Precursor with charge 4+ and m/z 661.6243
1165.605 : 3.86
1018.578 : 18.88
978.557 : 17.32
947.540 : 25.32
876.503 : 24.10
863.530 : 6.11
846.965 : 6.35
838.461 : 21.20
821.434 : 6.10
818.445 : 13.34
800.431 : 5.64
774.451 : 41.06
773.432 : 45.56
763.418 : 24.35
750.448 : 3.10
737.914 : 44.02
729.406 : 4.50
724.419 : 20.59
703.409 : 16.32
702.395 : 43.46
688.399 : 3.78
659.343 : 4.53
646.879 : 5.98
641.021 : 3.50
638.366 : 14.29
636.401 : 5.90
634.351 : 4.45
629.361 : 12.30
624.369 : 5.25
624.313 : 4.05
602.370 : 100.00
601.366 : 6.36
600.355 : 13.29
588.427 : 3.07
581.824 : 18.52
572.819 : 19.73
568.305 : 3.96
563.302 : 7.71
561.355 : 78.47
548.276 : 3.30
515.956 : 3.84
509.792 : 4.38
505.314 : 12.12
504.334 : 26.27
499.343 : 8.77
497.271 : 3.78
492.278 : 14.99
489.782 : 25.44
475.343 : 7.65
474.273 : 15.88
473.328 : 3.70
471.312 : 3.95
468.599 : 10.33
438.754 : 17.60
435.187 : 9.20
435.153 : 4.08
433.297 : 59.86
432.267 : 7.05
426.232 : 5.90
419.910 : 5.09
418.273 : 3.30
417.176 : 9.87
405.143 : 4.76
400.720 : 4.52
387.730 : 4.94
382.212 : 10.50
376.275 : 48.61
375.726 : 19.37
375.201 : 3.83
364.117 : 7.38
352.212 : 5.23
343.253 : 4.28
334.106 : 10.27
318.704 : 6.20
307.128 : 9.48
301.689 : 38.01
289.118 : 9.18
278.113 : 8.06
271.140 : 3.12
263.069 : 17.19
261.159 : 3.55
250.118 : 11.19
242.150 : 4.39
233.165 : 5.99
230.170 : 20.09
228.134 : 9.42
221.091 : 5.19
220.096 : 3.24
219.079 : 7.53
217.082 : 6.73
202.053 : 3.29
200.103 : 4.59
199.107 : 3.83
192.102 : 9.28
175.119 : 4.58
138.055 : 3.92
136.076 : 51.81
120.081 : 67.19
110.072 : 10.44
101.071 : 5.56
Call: (tmt)-GVIHNIDPSLQAAFINYGAGK(tmt)
Conf.: almost certain, 99%
Lower-ranked matches: none close
Mods: a TMT 6/10/11-plex tag on the N-terminus and a TMT 6/10/11-plex tag on K21
Chemical formula: C115[13C]8H193N29[15N]2O33
Monoisotopic mass: 2642.4586 Da
Precursor error: +3.6 ppm
Intensity explained: 56%
Bonds covered: 17 of 20
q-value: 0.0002
From protein: Ribonuclease G (E8L03_17115, A0ABX6NIP4)
Position in protein: 51-71
Neutral mass: 2642.468 Da
Fragment matches: 376.275 (y1), 433.297 (y2), 504.334 (y3), 561.355 (y4), 724.419 (y5), 838.461 (y6), 499.343 (b3), 636.401 (b4), 318.704 (b4++), 750.448 (b5), 375.726 (b5++), 863.530 (b6), 432.267 (b6++), 978.557 (b7), 489.782 (b7++), 581.824 (b9++), 638.366 (b10++), 702.395 (b11++), 737.914 (b12++), 773.432 (b13++), 846.965 (b14++), 821.434 (y6-NH3), 572.819 (b9-H2O++), 629.361 (b10-H2O++), 729.406 (b12-NH3++), 200.103 (internal QA), 221.091 (internal YG), 228.134 (internal NI), 233.165 (internal FI-CO), 242.150 (internal LQ), 250.118 (internal NY-CO), 261.159 (internal FI), 271.140 (internal QAA), 278.113 (internal NY), 375.201 (internal FIN), 426.232 (internal PSLQ), 497.271 (internal PSLQA), 568.305 (internal PSLQAA), 101.071 (imm Q), 110.072 (imm H), 120.081 (imm F), 136.076 (imm Y), 230.170 (tag ion)
Probable co-eluting peptide: (tmt)-IQEYLAAM(ox)DTPEK(tmt), charge 3, m/z 661.69; its peaks: 471.312 (b2), 505.314 (y2), 600.355 (b3), 602.370 (y3), 763.418 (b4), 818.445 (y5), 876.503 (b5), 947.540 (b6), 1018.578 (b7), 1165.605 (b8)

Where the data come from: Sample source (organism): Oceanidesulfovibrio marinus. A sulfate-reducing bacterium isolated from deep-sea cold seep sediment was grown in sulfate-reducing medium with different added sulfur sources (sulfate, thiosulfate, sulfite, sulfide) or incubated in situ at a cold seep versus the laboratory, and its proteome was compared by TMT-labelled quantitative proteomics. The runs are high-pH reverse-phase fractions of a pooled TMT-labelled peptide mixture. Experimental condition: run type: fraction series; strain: CS1; material: cells. Protease for the digest: trypsin. Instrument = Q Exactive Plus; fragmentation = HCD.